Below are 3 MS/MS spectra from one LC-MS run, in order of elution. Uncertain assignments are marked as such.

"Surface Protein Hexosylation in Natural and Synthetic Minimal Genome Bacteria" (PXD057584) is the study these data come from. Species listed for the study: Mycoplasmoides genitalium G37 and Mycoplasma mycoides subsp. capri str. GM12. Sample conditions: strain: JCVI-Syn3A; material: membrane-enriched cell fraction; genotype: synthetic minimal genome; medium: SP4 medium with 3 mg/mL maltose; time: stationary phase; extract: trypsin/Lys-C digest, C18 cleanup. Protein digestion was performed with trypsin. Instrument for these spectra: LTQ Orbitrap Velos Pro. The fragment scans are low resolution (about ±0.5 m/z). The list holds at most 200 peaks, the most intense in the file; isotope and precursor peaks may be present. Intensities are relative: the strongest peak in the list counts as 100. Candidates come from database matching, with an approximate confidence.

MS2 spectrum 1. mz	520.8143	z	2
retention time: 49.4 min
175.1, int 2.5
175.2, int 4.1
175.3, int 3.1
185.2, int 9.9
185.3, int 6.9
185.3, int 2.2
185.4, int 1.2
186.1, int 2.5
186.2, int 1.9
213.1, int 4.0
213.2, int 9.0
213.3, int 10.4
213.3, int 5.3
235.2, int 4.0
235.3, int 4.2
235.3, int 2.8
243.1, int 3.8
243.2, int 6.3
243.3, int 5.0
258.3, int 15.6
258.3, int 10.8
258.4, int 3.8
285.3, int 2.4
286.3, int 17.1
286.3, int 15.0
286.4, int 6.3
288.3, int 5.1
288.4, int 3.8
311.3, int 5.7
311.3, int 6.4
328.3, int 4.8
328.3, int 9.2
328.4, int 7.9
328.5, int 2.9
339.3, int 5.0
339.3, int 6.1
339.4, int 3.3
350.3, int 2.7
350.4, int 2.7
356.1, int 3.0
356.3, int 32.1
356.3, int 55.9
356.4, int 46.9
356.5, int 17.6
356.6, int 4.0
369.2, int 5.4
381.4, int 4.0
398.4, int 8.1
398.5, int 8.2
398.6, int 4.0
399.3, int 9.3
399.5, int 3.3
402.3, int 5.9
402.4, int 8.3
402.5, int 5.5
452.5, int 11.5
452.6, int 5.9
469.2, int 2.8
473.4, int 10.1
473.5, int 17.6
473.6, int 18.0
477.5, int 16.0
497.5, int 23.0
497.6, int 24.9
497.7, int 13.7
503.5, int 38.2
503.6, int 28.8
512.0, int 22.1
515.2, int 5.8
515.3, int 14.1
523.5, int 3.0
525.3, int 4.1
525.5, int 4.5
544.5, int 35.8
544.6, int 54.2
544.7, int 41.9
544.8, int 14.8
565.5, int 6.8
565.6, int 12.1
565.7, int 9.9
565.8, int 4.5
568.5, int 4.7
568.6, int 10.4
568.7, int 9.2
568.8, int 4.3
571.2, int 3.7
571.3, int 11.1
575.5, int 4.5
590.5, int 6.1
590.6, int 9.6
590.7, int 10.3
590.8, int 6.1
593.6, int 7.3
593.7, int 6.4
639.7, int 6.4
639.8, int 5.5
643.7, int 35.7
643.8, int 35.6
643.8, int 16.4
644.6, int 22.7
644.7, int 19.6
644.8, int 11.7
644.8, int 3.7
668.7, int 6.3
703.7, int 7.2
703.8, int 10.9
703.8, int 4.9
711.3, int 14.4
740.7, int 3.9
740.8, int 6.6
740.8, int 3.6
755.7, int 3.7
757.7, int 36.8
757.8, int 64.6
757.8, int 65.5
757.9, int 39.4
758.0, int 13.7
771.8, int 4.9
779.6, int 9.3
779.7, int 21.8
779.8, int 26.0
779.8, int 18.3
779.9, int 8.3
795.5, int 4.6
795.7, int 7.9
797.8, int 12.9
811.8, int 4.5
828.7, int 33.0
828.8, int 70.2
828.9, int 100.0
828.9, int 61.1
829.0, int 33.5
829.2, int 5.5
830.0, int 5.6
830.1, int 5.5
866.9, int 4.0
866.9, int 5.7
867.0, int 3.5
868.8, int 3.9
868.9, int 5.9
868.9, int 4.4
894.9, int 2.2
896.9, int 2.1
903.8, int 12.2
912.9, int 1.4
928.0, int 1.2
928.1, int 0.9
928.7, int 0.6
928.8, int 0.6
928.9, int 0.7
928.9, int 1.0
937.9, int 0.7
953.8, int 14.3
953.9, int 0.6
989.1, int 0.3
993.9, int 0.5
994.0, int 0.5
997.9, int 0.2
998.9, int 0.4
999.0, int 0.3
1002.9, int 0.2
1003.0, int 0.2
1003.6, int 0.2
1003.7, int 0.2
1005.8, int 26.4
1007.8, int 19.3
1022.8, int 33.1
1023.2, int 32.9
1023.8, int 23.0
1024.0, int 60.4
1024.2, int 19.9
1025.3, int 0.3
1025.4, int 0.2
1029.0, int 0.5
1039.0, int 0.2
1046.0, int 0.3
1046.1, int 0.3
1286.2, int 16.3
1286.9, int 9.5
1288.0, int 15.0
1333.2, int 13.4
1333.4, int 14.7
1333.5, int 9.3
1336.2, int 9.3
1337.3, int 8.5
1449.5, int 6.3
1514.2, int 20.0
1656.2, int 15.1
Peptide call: LVGQVAANIR
Estimated confidence: 0.40
What each peak is:
y1 175.3
a2 185.3
b2 213.3
y2 288.3
b4-NH3 381.4
b4 398.5
y3 402.4
y4 473.6
b5 497.6
prec-H2O++ 512.0
y5 544.6
b6 568.6
b7 639.7
y6 643.7
y7 771.8
y8 828.9
b9 866.9

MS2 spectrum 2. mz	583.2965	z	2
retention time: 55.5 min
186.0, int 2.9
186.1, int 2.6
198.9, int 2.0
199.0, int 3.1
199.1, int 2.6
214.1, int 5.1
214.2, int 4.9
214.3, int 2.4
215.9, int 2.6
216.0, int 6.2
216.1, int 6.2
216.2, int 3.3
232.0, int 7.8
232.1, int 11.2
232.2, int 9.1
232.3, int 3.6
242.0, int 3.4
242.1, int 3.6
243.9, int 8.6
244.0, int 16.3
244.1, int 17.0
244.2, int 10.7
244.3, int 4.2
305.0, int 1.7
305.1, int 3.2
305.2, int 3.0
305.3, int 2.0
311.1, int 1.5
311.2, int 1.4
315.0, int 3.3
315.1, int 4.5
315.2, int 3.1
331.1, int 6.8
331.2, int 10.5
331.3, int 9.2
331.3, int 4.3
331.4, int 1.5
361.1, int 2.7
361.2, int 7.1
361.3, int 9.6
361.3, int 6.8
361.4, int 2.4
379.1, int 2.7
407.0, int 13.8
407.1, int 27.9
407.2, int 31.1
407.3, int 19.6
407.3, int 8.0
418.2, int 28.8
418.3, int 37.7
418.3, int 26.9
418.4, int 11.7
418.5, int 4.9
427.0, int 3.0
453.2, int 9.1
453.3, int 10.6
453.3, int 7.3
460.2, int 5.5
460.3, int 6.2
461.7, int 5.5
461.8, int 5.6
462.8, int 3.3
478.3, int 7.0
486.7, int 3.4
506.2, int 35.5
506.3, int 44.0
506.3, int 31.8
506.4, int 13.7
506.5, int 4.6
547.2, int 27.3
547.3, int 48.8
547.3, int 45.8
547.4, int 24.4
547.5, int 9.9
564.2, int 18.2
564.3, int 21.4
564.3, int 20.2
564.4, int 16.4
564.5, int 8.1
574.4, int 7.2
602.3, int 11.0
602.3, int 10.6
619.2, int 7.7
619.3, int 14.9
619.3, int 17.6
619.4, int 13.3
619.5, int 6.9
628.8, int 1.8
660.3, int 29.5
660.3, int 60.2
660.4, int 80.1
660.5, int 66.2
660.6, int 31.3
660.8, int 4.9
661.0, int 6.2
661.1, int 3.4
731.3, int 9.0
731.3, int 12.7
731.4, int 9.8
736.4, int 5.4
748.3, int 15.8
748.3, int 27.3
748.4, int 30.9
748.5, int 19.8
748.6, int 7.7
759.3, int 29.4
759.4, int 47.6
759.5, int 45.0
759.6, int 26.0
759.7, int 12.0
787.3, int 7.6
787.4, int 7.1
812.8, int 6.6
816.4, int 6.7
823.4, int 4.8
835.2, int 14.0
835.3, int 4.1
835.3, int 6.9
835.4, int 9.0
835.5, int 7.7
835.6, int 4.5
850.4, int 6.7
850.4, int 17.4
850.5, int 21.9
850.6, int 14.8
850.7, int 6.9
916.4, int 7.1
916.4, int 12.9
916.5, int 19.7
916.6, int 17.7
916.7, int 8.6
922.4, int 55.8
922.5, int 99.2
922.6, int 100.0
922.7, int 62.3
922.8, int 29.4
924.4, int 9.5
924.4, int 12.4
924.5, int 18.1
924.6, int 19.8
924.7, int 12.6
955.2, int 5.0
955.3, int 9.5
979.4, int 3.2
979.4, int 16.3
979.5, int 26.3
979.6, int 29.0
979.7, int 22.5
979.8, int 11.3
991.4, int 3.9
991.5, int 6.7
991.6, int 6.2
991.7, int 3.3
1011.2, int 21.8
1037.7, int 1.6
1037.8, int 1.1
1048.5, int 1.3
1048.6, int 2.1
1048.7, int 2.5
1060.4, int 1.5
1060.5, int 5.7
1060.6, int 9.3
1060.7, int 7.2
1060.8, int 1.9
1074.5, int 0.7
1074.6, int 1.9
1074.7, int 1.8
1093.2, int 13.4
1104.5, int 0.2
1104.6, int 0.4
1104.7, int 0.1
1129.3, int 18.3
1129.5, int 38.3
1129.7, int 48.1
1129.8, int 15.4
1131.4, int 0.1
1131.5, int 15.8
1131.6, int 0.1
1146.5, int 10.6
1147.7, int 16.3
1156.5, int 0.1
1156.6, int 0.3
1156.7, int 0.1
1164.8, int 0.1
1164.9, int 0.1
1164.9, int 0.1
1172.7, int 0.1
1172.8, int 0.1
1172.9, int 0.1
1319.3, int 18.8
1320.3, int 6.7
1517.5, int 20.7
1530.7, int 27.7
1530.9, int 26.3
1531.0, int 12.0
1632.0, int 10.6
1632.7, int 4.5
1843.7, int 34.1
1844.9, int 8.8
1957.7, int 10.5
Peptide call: [+57.0215]-GEYVLESVGR
Estimated confidence: 0.50
Alternative assignments: GE[+57.0215]YVLESVGR [0.20]
The peaks do not settle the modification site.
What each peak is (first sequence):
y2-H2O 214.1
a2 216.0
y2 232.1
b2 244.1
y3 331.2
a3 379.1
b3 407.2
y4 418.3
y8++ 461.8
a4 478.3
b4 506.3
y5 547.3
prec-H2O++ 574.4
b5 619.3
y6 660.4
b6 748.4
y7 759.4
b7 835.4
b8-H2O 916.5
y8 922.6
b9 991.5

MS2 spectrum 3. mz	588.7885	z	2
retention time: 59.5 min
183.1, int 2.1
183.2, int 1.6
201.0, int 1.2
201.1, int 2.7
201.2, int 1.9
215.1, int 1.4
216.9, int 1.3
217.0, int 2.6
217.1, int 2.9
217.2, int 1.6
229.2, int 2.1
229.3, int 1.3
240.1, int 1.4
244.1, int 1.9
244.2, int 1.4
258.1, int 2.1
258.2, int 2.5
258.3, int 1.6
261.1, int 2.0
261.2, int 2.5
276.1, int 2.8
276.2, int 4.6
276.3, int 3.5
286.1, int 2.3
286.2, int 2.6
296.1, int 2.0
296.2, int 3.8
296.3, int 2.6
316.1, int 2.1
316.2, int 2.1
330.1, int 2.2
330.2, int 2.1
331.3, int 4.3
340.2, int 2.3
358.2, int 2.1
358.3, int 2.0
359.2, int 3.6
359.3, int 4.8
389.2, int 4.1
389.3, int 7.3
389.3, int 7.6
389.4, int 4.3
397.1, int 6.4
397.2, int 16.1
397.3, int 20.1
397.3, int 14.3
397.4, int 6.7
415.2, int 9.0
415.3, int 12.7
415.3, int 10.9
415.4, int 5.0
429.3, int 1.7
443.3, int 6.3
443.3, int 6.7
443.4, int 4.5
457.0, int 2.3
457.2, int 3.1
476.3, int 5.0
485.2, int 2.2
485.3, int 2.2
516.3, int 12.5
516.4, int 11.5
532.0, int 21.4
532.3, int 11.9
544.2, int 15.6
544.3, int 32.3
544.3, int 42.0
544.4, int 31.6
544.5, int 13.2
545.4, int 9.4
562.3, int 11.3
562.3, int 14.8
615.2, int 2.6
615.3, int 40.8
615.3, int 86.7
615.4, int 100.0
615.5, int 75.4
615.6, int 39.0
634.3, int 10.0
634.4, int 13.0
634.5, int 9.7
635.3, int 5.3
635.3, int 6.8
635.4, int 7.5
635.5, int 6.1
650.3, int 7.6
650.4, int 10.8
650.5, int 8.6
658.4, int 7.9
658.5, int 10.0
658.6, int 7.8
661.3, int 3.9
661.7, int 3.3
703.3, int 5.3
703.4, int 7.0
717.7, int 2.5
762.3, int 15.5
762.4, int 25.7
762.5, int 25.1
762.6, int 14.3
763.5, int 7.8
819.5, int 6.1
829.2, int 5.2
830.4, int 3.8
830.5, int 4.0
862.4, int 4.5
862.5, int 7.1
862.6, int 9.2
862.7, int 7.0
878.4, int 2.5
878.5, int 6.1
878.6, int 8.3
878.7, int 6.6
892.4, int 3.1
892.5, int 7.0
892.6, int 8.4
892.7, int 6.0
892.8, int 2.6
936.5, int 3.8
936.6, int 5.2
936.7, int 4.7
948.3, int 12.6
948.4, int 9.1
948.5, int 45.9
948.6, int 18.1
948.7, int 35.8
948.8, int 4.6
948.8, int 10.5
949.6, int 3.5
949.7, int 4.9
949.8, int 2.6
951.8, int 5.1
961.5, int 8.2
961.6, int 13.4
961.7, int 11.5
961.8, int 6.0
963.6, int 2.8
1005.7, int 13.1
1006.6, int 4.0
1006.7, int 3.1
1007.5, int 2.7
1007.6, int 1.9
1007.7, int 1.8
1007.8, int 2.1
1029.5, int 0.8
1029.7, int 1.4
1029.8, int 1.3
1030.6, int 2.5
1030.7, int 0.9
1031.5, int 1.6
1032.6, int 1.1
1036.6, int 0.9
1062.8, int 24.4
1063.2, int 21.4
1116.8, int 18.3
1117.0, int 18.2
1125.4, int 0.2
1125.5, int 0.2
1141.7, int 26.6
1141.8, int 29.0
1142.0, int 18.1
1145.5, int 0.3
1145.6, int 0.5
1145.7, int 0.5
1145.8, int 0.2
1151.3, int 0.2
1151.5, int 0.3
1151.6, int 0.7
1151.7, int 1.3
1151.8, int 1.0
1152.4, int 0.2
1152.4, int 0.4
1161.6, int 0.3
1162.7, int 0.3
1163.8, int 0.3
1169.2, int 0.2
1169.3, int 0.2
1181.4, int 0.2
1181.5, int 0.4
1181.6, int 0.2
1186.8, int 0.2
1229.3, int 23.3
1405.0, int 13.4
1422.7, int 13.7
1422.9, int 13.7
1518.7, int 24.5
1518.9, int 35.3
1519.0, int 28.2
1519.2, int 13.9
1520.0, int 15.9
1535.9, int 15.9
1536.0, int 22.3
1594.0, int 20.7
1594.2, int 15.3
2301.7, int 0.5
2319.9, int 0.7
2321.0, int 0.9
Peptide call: EVWFPEQNK
Estimated confidence: 0.55
What each peak is:
a2 201.1
b2 229.2
y2 261.2
y3 389.3
b3-H2O 397.3
b3 415.3
b4-H2O 544.3
b4 562.3
y5 615.4
y6 762.4
y7 948.5